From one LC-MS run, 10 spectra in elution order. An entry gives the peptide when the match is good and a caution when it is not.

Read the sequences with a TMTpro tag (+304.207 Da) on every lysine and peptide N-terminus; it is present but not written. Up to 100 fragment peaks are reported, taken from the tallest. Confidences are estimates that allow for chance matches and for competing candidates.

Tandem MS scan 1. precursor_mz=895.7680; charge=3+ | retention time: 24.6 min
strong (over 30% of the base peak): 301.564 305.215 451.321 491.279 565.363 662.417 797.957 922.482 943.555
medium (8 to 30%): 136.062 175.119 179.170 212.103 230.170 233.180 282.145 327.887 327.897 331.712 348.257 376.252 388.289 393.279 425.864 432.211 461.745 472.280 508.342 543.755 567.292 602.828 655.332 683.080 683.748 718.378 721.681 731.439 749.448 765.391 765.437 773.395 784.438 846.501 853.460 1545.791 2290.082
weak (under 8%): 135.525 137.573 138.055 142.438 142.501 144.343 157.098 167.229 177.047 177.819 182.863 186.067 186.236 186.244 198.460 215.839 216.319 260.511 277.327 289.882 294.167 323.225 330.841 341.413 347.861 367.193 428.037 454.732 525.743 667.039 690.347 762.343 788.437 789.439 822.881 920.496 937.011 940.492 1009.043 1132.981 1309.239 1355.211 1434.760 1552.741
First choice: ADHRS[Phospho]S[Phospho]PNVANQPPSPGGK isolated at M+1
How sure: leaning
Lower-ranked matches: ADHRS[Phospho]S[Phospho]PNVAN[Deamidated]QPPSPGGK (doubtful); ADHRS[Phospho]S[Phospho]PNVANQ[Deamidated]PPSPGGK (doubtful); ADHRS[Phospho]S[Phospho]PN[Deamidated]VANQPPSPGGK (doubtful)
Measured neutral mass: 2684.282 Da (M+1 peak)
Fragment annotation, taking the likeliest candidate: [(451.321, "y1"), (508.342, "y2"), (565.363, "y3"), (662.417, "y4"), (331.712, "y4 2+"), (749.448, "y5"), (846.501, "y6"), (943.555, "y7"), (472.280, "y7 2+"), (376.252, "b1"), (491.279, "b2"), (784.438, "b4"), (731.439, "y5-H2O"), (853.460, "b5-H3PO4"), (348.257, "a1"), (212.103, "int PGG"), (282.145, "int PPS"), (305.215, "tag ion")]

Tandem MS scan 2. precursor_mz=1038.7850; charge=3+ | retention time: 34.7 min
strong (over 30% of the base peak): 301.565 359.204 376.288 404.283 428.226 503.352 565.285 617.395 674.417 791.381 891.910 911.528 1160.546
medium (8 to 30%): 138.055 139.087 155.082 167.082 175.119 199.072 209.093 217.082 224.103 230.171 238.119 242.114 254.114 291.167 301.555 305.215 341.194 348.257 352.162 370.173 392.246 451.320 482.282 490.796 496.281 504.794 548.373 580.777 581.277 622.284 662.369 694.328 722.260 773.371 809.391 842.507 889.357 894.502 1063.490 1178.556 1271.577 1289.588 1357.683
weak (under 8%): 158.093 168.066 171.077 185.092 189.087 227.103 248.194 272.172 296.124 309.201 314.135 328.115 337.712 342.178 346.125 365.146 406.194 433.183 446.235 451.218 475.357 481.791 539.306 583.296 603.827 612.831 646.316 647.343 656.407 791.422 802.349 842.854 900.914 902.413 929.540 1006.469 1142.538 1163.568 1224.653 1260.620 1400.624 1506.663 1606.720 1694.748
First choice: VVNGPAS[Phospho]PSESTSEEPGSQPEHS[Phospho]PSR isolated at M+1
How sure: leaning
Lower-ranked matches: VVNGPASPS[Phospho]ESTSEEPGSQPEHS[Phospho]PSR isolated at M+1 (doubtful)
Measured neutral mass: 3113.333 Da (M+1 peak)
Fragment annotation, taking the likeliest candidate: [(175.119, "y1"), (359.204, "y3"), (889.357, "y7"), (404.283, "b1"), (503.352, "b2"), (617.395, "b3"), (674.417, "b4"), (842.507, "b6"), (158.093, "y1-NH3"), (341.194, "y3-H2O"), (342.178, "y3-NH3"), (428.226, "y4-H3PO4"), (565.285, "y5-H3PO4"), (694.328, "y6-H3PO4"), (791.381, "y7-H3PO4"), (1006.469, "y9-H3PO4"), (1063.490, "y10-H3PO4"), (1160.546, "y11-H3PO4"), (580.777, "y11-H3PO4 2+"), (1289.588, "y12-H3PO4"), (1606.720, "y15-H3PO4"), (656.407, "b4-H2O"), (911.528, "b7-H3PO4"), (1224.653, "b10-H3PO4"), (376.288, "a1"), (475.357, "a2"), (155.082, "int GP"), (167.082, "int PS-H2O"), (171.077, "int ST-H2O"), (185.092, "int PS"), (189.087, "int ST"), (199.072, "int SE-H2O"), (209.093, "int EP-H2O"), (217.082, "int SE"), (224.103, "int PGS-H2O"), (227.103, "int EP"), (242.114, "int PGS"), (296.124, "int PSE-H2O"), (314.135, "int PSE"), (328.115, "int SEE-H2O"), (346.125, "int SEE"), (370.173, "int PGSQ"), (305.215, "tag ion"), (581.277, "y11-H3PO4 2+ isotope")]

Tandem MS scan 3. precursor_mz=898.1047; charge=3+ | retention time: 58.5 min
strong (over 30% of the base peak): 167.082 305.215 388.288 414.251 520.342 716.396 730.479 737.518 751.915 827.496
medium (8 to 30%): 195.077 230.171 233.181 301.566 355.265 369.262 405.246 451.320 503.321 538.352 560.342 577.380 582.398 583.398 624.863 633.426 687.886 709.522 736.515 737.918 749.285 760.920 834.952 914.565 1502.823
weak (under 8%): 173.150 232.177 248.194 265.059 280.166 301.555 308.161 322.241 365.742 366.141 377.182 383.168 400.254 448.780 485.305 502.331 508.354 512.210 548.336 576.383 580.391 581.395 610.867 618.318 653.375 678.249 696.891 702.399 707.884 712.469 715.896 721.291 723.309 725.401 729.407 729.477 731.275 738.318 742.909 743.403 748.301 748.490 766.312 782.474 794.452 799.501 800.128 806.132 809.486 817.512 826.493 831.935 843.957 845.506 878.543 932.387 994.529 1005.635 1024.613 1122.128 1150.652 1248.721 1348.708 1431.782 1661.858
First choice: KPGNNEGS[Phospho]GAPS[Phospho]PLS[Phospho]K
How sure: confident
Modifications: phosphorylation on S8, phosphorylation on S12 and phosphorylation on S15; Matched intensity: 45%; Measured neutral mass: 2691.292 Da; Stretches of unproven order: P2-N4, S8-L14
Fragment annotation: [(451.320, "y1"), (618.318, "y2"), (737.518, "b1"), (369.262, "b1 2+"), (1005.635, "b4"), (503.321, "b4 2+"), (560.342, "b5 2+"), (1248.721, "b6"), (624.863, "b6 2+"), (653.375, "b7 2+"), (520.342, "y2-H3PO4"), (633.426, "y3-H3PO4"), (730.479, "y4-H3PO4"), (365.742, "y4-H3PO4 2+"), (994.529, "y6-H3PO4"), (687.886, "b8-H3PO4 2+"), (1431.782, "b9-H3PO4"), (716.396, "b9-H3PO4 2+"), (1502.823, "b10-H3PO4"), (751.915, "b10-H3PO4 2+"), (709.522, "a1"), (265.059, "int PS[Phospho]"), (383.168, "int PGNN"), (512.210, "int PGNNE"), (305.215, "tag ion")]

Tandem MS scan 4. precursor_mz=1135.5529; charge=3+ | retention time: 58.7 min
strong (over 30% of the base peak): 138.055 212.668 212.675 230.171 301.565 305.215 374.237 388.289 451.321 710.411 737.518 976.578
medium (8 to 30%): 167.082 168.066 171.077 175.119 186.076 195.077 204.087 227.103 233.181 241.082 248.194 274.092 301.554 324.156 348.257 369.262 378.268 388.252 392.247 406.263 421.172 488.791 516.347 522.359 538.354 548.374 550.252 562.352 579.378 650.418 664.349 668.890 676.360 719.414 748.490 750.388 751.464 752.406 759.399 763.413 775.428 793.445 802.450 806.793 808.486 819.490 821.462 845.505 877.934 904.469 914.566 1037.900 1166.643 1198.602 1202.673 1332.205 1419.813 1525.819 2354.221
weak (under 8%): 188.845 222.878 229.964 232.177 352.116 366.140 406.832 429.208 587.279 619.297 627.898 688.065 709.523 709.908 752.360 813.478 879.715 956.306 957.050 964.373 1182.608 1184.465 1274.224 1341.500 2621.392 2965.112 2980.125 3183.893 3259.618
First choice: TSNS[Phospho]VEKT[Phospho]PS[Phospho]PPEPEPAGTAQK
How sure: tentative
Lower-ranked matches: TS[Phospho]NSVEKT[Phospho]PS[Phospho]PPEPEPAGTAQK (doubtful)
Measured neutral mass: 3403.637 Da
Fragment annotation, taking the likeliest candidate: [(451.321, "y1"), (579.378, "y2"), (650.418, "y3"), (751.464, "y4"), (808.486, "y5"), (976.578, "y7"), (488.791, "y7 2+"), (1202.673, "y9"), (1525.819, "y12"), (763.413, "y12 2+"), (406.263, "b1"), (562.352, "y2-NH3"), (676.360, "b4-H3PO4"), (775.428, "b5-H3PO4"), (904.469, "b6-H3PO4"), (668.890, "b7-H3PO4 2+"), (759.399, "b8-H3PO4 2+"), (378.268, "a1"), (324.156, "int PPE"), (550.252, "int PPEPE"), (305.215, "tag ion")]

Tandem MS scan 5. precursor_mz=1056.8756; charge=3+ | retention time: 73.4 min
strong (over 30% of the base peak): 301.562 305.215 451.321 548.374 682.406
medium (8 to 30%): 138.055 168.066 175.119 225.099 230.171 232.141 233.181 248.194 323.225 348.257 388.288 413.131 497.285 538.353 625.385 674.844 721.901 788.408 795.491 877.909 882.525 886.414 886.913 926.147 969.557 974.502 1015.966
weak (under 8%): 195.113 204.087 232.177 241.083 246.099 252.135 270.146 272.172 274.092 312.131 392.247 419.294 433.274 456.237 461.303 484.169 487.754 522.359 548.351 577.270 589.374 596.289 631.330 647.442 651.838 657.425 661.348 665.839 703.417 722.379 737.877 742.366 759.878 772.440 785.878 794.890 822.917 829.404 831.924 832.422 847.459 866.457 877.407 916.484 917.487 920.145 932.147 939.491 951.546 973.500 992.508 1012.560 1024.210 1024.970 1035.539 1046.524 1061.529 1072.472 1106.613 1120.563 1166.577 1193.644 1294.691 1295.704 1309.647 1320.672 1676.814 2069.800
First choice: RQNS[Phospho]SDSISSLNSITSHSSIGSSK isolated at M+1
How sure: tentative
Lower-ranked matches: RQNSS[Phospho]DSISSLNSITSHSSIGSSK isolated at M+1 (doubtful); RQNSSDSIS[Phospho]SLNSITSHSSIGSSK isolated at M+1 (doubtful)
Measured neutral mass: 3167.605 Da (M+1 peak)
Fragment annotation, taking the likeliest candidate: [(451.321, "y1"), (538.353, "y2"), (625.385, "y3"), (682.406, "y4"), (795.491, "y5"), (882.525, "y6"), (969.557, "y7"), (1106.613, "y8"), (1193.644, "y9"), (1294.691, "y10"), (589.374, "b2"), (703.417, "b3"), (1072.472, "b6"), (951.546, "y7-H2O"), (939.491, "y16-H2O 2+"), (772.440, "b4-H3PO4"), (974.502, "b6-H3PO4"), (487.754, "b6-H3PO4 2+"), (1061.529, "b7-H3PO4"), (631.330, "b9-H3PO4 2+"), (674.844, "b10-H3PO4 2+"), (788.408, "b12-H3PO4 2+"), (831.924, "b13-H3PO4 2+"), (312.131, "int SHS"), (305.215, "tag ion"), (832.422, "b13-H3PO4 2+ isotope"), (1295.704, "y10 isotope")]

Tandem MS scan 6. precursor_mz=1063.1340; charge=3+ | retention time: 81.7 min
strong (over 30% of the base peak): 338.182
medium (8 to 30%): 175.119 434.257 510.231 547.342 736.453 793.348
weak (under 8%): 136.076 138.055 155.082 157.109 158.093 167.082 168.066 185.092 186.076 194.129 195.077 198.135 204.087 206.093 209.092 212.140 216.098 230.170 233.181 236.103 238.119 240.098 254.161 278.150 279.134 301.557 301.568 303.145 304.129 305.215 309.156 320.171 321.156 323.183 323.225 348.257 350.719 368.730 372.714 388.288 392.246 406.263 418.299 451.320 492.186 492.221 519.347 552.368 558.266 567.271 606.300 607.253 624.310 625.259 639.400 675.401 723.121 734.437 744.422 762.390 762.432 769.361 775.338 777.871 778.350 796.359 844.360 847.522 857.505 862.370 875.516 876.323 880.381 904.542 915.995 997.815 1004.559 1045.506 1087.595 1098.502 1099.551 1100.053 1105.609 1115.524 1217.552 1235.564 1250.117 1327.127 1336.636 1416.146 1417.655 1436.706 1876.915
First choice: EIQSLETS[Phospho]EDQLS[Phospho]EPRSPANGDYR isolated at M+2
How sure: tentative
Lower-ranked matches: EIQSLETSEDQLS[Phospho]EPRS[Phospho]PANGDYR isolated at M+2 (doubtful)
Measured neutral mass: 3186.380 Da (M+2 peak)
Fragment annotation, taking the likeliest candidate: [(175.119, "y1"), (338.182, "y2"), (510.231, "y4"), (434.257, "b1"), (547.342, "b2"), (675.401, "b3"), (762.432, "b4"), (875.516, "b5"), (1004.559, "b6"), (1105.609, "b7"), (157.109, "y1-H2O"), (158.093, "y1-NH3"), (320.171, "y2-H2O"), (321.156, "y2-NH3"), (492.221, "y4-H2O"), (607.253, "y5-NH3"), (304.129, "y5-NH3 2+"), (775.338, "y7-NH3"), (862.370, "y8-NH3"), (1115.524, "y10-NH3"), (558.266, "y10-NH3 2+"), (744.422, "b4-H2O"), (857.505, "b5-H2O"), (1087.595, "b7-H2O"), (406.263, "a1"), (519.347, "a2"), (734.437, "a4"), (847.522, "a5"), (167.082, "int SP-H2O"), (185.092, "int SP"), (216.098, "int QS"), (254.161, "int PR"), (136.076, "immonium Y"), (305.215, "tag ion")]

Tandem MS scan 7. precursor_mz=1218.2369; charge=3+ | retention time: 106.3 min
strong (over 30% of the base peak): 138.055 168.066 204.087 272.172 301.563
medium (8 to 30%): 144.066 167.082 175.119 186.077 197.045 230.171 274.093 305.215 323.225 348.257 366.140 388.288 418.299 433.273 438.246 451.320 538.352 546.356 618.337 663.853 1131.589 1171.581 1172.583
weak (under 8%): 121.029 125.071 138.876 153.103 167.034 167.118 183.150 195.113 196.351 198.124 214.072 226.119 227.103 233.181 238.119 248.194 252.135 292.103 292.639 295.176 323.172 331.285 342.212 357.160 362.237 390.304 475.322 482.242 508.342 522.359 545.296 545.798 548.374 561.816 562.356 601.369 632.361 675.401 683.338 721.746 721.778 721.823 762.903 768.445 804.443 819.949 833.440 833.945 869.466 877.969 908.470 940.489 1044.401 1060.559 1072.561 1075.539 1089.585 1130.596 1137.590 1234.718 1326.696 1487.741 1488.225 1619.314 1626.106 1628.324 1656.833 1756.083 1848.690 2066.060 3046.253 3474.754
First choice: LGAEEERPGT[Phospho]PELAPAPMQAAAVAEPM[Oxidation]PS[Phospho]PR isolated at M+2
How sure: tentative
Lower-ranked matches: LGAEEERPGT[Phospho]PELAPAPM[Oxidation]QAAAVAEPMPS[Phospho]PR isolated at M+2 (doubtful); LGAEEERPGT[Phospho]PELAPAPM[Oxidation]Q[Deamidated]AAAVAEPMPS[Phospho]PR isolated at M+1 (doubtful)
Measured neutral mass: 3651.689 Da (M+2 peak)
Fragment annotation, taking the likeliest candidate: [(175.119, "y1"), (272.172, "y2"), (418.299, "b1"), (475.322, "b2"), (546.356, "b3"), (675.401, "b4"), (804.443, "b5"), (1089.585, "b7"), (545.296, "b7 2+"), (438.246, "y4-H3PO4"), (1072.561, "b7-NH3"), (1326.696, "b10-H3PO4"), (663.853, "b10-H3PO4 2+"), (833.440, "b13-H3PO4 2+"), (390.304, "a1"), (305.215, "tag ion"), (545.798, "b7 2+ isotope"), (833.945, "b13-H3PO4 2+ isotope")]

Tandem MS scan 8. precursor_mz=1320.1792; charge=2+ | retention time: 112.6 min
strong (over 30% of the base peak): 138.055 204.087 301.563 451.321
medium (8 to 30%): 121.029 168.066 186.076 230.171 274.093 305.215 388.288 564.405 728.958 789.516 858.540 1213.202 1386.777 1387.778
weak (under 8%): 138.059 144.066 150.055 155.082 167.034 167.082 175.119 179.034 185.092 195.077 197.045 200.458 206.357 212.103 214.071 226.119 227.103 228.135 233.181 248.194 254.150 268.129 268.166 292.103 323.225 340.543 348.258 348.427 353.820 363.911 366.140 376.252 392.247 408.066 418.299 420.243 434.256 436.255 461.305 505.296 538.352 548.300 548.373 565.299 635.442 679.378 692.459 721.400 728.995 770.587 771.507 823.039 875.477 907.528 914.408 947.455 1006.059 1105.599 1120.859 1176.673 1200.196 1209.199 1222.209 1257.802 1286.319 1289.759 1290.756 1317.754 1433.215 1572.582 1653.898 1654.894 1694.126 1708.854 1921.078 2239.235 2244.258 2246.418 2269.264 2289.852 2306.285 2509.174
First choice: MERPSISVIS[Phospho]PTS[Phospho]PGALK isolated at M+1
How sure: leaning
Lower-ranked matches: MERPSISVISPT[Phospho]S[Phospho]PGALK isolated at M+1 (doubtful)
Measured neutral mass: 2638.344 Da (M+1 peak)
Fragment annotation, taking the likeliest candidate: [(451.321, "y1"), (564.405, "y2"), (635.442, "y3"), (692.459, "y4"), (789.516, "y5"), (436.255, "b1"), (565.299, "b2"), (721.400, "b3"), (1105.599, "b7"), (1317.754, "b9"), (858.540, "y6-H3PO4"), (1386.777, "b10-H3PO4"), (1289.759, "a9"), (305.215, "tag ion"), (1290.756, "a9 isotope"), (1387.778, "b10-H3PO4 isotope")]

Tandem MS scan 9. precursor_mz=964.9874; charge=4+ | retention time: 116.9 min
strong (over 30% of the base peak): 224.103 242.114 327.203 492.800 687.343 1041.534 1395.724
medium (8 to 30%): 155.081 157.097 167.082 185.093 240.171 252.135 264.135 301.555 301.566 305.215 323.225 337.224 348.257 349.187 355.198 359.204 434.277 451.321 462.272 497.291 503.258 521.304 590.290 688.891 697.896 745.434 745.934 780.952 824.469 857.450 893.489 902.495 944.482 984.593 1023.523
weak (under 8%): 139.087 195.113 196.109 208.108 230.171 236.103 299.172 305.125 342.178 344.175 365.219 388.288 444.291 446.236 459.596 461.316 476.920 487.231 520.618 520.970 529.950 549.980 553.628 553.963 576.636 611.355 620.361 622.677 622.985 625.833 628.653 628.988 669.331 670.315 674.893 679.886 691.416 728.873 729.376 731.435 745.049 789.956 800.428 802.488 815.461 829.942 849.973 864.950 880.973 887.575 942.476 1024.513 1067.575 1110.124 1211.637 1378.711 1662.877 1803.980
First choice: RLNNLS[Phospho]PASHLASSS[Phospho]PPPGLPSGLPSGLPSGSPSR isolated at M+1
How sure: leaning
Lower-ranked matches: RLNNLS[Phospho]PASHLASS[Phospho]SPPPGLPSGLPSGLPSGSPSR isolated at M+1 (doubtful)
Measured neutral mass: 3855.920 Da (M+1 peak)
Fragment annotation, taking the likeliest candidate: [(359.204, "y3"), (446.236, "y4"), (503.258, "y5"), (252.135, "y5 2+"), (590.290, "y6"), (687.343, "y7"), (344.175, "y7 2+"), (800.428, "y8"), (857.450, "y9"), (944.482, "y10"), (1041.534, "y11"), (1211.637, "y13"), (1395.724, "y15"), (1662.877, "y18"), (461.316, "b1"), (802.488, "b4"), (625.833, "b8 2+"), (529.950, "b11 3+"), (829.942, "b12 2+"), (553.628, "b12 3+"), (342.178, "y3-NH3"), (669.331, "y7-H2O"), (670.315, "y7-NH3"), (1023.523, "y11-H2O"), (1024.513, "y11-NH3"), (1378.711, "y15-NH3"), (984.593, "b6-H3PO4"), (492.800, "b6-H3PO4 2+"), (620.361, "b9-H3PO4 2+"), (688.891, "b10-H3PO4 2+"), (728.873, "b10-H2O 2+"), (745.434, "b11-H3PO4 2+"), (780.952, "b12-H3PO4 2+"), (824.469, "b13-H3PO4 2+"), (864.950, "b13-NH3 2+"), (155.081, "int PG"), (157.097, "int PS-CO"), (167.082, "int PS-H2O"), (185.093, "int PS"), (195.113, "int PP"), (224.103, "int PSG-H2O"), (242.114, "int PSG"), (349.187, "int PPPG"), (355.198, "int GLPS"), (365.219, "int PPGL"), (462.272, "int PPPGL"), (305.215, "tag ion"), (553.963, "b12 3+ isotope"), (729.376, "b10-H2O 2+ isotope"), (745.934, "b11-H3PO4 2+ isotope")]

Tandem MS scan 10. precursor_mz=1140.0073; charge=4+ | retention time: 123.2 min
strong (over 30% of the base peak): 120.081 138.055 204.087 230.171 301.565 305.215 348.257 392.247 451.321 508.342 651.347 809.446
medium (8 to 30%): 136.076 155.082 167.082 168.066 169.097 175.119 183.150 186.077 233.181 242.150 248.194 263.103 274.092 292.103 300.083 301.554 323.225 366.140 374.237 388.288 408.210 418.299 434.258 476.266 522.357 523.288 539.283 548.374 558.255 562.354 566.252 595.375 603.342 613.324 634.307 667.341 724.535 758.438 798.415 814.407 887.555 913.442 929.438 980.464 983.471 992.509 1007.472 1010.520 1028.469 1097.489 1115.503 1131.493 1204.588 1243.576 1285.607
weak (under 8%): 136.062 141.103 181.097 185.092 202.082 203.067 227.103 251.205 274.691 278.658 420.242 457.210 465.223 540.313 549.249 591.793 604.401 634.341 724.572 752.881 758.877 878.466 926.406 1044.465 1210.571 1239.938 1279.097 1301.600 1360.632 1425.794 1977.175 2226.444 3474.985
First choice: SMQFDDSIGVLQANS[Phospho]QGFT[Phospho]PPGM[Oxidation]DRSSPDNSPVHGMLR isolated at M+1
How sure: fairly confident
Modifications: phosphorylation on S15, phosphorylation on T19 and oxidation on M23; Matched intensity: 30%; Measured neutral mass: 4556.000 Da (M+1 peak); Stretches of unproven order: I8-G9, V10-S27, P28-D29, N30-S31, P32-V33, G35-L37
Fragment annotation: [(175.119, "y1"), (476.266, "y4"), (613.324, "y5"), (809.446, "y7"), (1010.520, "y9"), (408.210, "y11 3+"), (392.247, "b1"), (523.288, "b2"), (651.347, "b3"), (798.415, "b4"), (913.442, "b5"), (1028.469, "b6"), (1115.503, "b7"), (1285.607, "b9"), (878.466, "y8-H2O"), (992.509, "y9-H2O"), (1204.588, "y11-H2O"), (1097.489, "b7-H2O"), (1210.571, "b8-H2O"), (120.081, "immonium F"), (305.215, "tag ion")]

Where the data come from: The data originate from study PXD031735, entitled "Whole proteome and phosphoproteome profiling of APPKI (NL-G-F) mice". The sample originates from Mus musculus. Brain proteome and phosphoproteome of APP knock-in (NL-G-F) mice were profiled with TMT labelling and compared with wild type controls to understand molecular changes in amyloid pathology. Sample details: material: brain. Protease for the digest: trypsin. Acquired on Q Exactive HF with HCD.